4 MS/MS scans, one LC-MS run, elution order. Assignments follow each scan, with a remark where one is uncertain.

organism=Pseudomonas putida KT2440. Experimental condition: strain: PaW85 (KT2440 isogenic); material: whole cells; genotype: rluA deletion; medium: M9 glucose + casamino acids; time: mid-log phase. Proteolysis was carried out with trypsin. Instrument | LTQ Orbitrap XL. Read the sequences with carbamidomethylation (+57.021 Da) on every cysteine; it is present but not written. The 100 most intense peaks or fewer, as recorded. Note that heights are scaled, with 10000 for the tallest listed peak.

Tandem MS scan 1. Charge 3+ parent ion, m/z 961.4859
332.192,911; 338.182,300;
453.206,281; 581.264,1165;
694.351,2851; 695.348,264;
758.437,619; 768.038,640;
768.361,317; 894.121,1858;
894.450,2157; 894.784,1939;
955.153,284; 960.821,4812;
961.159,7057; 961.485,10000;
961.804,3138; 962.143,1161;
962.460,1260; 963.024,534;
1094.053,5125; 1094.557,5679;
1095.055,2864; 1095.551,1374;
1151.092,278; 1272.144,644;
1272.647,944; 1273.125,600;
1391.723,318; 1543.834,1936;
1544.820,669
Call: SLHDQLPEGLSMGNGRLEATEVQIASK with an M+2 precursor (confidence 0.30); alternatively SIHDQLPEGLSMGNGRLEATEVQIASK with an M+2 precursor (confidence 0.30); alternatively other (confidence 0.40)
The I/L forms fit the peaks equally well.
Fragment assignments for the leading candidate:
* 1094.053 = y21++
* 1272.144 = y24++
* 338.182 = b3
* 453.206 = b4
* 581.264 = b5
* 694.351 = b6
* 955.153 = precursor-NH3+++
* 960.821 = precursor+++
* 961.159 = precursor+++ isotope
* 961.485 = precursor+++ 2nd isotope
* 1094.557 = y21++ isotope
* 1095.055 = y21++ 2nd isotope
* 1095.551 = y21++ 3rd isotope
* 1272.647 = y24++ isotope

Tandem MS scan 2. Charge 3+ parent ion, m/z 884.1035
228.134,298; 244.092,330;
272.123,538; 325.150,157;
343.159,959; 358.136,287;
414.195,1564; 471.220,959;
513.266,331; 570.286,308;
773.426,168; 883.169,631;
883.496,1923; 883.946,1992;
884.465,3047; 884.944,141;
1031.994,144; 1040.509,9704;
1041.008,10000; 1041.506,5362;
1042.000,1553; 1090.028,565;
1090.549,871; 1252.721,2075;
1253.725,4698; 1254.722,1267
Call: LNNEVPQGLSSCIFTTDIREAER with an M+1 precursor (confidence 0.30); alternatively LNNEVPQGLSSCIFTTDLREAER with an M+1 precursor (confidence 0.30); alternatively other (confidence 0.40)
The I/L forms fit the peaks equally well.
Fragment assignments for the leading candidate:
* 773.426 = y6
* 1090.549 = y9
* 1040.509 = y18++
* 228.134 = b2
* 471.220 = b4
* 570.286 = b5
* 1031.994 = y18-NH3++
* 325.150 = b3-NH3
* 244.092 = int(NE)
* 343.159 = int(NEV)
* 358.136 = int(NNE)
* 1041.008 = y18++ isotope
* 1041.506 = y18++ 2nd isotope
* 1042.000 = y18++ 3rd isotope

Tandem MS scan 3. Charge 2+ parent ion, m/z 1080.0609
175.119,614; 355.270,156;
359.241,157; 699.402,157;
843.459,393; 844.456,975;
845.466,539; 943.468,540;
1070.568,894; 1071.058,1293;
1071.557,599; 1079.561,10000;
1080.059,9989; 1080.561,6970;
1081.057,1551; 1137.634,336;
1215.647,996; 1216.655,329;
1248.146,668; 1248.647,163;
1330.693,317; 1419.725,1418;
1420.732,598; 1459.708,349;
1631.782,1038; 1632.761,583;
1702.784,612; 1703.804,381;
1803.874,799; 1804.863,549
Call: KLLTAGDEDGANQLMEIALR with an M+1 precursor (confidence 0.90)
Organism: Pseudomonas putida
Fragment assignments:
* 175.119 = y1
* 359.241 = y3
* 1215.647 = y11
* 1330.693 = y12
* 1459.708 = y13
* 1631.782 = y15
* 1702.784 = y16
* 1803.874 = y17
* 355.270 = b3
* 699.402 = b7
* 943.468 = b9
* 1070.568 = precursor-H2O++
* 1071.058 = precursor-NH3++
* 1079.561 = precursor++
* 1071.557 = precursor-NH3++ isotope
* 1080.059 = precursor++ isotope
* 1080.561 = precursor++ 2nd isotope
* 1081.057 = precursor++ 3rd isotope
* 1216.655 = y11 isotope
* 1804.863 = y17 isotope

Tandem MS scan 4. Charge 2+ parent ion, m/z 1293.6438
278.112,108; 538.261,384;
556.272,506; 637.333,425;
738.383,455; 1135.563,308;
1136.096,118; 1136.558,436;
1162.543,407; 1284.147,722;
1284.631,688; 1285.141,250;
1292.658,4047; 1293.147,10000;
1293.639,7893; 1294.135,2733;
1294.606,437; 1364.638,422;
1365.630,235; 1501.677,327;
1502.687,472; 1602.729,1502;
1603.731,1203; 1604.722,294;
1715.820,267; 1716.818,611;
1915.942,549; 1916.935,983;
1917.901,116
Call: AGGEGLAISLITHNDWNLMSSIER with an M+2 precursor (confidence 0.90)
Organism: Pseudomonas putida
Fragment assignments:
* 1135.563 = y9
* 1364.638 = y11
* 1501.677 = y12
* 1602.729 = y13
* 1715.820 = y14
* 1915.942 = y16
* 556.272 = b7
* 538.261 = b7-H2O
* 738.383 = b9-H2O
* 1284.147 = precursor-NH3++
* 1136.558 = y9 isotope
* 1365.630 = y11 isotope
* 1502.687 = y12 isotope
* 1603.731 = y13 isotope
* 1604.722 = y13 2nd isotope
* 1716.818 = y14 isotope
* 1916.935 = y16 isotope